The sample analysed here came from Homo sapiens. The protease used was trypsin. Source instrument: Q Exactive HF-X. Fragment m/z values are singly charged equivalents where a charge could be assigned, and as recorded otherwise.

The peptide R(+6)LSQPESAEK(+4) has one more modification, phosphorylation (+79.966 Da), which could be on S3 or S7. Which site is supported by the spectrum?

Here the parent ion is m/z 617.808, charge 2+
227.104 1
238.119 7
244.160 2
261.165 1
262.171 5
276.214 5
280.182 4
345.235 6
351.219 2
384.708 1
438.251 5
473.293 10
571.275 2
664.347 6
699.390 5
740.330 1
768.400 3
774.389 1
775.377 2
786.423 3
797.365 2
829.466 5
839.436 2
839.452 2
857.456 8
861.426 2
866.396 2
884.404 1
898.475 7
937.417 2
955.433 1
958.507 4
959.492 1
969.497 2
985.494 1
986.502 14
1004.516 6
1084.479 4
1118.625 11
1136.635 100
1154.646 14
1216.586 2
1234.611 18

y4 at 438.251, y6 at 664.347 and b6 at 797.365 can be explained by S3 but not by S7. Site: S3. Peptide: R(+6)LS(ph)QPESAEK(+4).

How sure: very strong
Peak identities:
262.17,y2-H2O
276.21,b2
280.18,y2
345.24,b3-H3PO4
351.22,y3
438.25,y4
473.29,b4-H3PO4
571.28,b4
664.35,y6
699.39,b6-H3PO4
774.39,y7-H2O
775.38,y7-NH3
786.42,b7-H3PO4
797.37,b6
857.46,b8-H3PO4
861.43,y8-H3PO4
866.40,b7-H2O
884.40,b7
955.43,b8
986.50,b9-H3PO4
1084.48,b9
1234.61,parent